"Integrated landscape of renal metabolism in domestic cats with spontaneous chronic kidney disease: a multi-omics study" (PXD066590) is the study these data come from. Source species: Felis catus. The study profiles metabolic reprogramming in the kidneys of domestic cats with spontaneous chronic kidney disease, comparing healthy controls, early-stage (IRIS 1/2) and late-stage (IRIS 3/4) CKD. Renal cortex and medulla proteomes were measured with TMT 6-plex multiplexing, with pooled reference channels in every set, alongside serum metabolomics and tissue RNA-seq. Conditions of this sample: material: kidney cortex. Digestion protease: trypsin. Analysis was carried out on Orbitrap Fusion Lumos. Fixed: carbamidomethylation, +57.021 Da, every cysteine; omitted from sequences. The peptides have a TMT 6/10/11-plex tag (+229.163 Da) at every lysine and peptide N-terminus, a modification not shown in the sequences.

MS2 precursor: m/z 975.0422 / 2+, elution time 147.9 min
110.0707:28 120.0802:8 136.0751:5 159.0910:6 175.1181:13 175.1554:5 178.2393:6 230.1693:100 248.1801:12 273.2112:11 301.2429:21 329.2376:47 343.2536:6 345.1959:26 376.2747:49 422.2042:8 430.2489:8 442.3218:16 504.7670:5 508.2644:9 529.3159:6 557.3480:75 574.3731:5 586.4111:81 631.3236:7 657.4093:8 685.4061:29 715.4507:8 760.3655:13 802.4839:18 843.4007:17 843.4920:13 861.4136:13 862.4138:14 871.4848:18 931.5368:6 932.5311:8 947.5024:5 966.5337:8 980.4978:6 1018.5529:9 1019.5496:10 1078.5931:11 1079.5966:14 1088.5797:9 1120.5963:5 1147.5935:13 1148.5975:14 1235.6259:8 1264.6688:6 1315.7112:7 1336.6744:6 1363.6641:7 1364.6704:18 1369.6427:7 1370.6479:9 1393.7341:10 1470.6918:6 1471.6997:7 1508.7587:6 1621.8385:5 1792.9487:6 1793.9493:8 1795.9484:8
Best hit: VLDQWFESEPLK (prob. 0.99)
Formula: C86[13C]8H143N17[15N]2O25
Precursor mass error: -0.7 ppm
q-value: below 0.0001
Source protein: Pyridine nucleotide-disulfide oxidoreductase domain-containing protein 2 (PYROXD2, A0ABI7YAR8)
Precursor neutral mass: 1948.070 Da
Residues the ladder does not order: P10-L11
Labelled peaks: y1 = 376.2747, y3 = 586.4111, y4 = 715.4507, y5 = 802.4839, y7 = 1078.5931, y8 = 1264.6688, b1 = 329.2376, b2 = 442.3218, b3 = 557.3480, b4 = 685.4061, b5 = 871.4848, b6 = 1018.5529, b7 = 1147.5935, b9 = 1363.6641, a1 = 301.2429, a4 = 657.4093, a5 = 843.4920, parent-17^2+ = 966.5337, immonium F = 120.0802, immonium W = 159.0910, tag ion = 230.1693, b6 isotope = 1019.5496, y7 isotope = 1079.5966, b7 isotope = 1148.5975